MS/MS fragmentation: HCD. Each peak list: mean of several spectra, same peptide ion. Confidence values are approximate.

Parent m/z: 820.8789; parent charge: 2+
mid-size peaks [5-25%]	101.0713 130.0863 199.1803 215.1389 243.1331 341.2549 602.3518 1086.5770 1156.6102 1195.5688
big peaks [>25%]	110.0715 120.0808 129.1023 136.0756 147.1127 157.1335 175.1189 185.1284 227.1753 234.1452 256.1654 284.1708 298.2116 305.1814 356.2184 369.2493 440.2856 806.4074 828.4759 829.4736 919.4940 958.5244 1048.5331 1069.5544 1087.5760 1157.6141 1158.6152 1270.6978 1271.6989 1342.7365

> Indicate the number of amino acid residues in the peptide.
Residue count: 15.

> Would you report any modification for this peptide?
Yes, the peptide carries oxidation on M6.

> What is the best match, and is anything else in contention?
STGEAM[Oxidation]ELMEQLASK
Conf.: firm
Close rivals: none

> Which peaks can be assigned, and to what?
147.11: y1 +K
234.15: y2 +S
305.18: y3 +A
806.41: y7
919.49: y8 +L
1048.53: y9 +E
1195.57: y10 +M[Oxidation]
129.10: y1-H2O
130.09: y1-NH3
101.07: immonium Q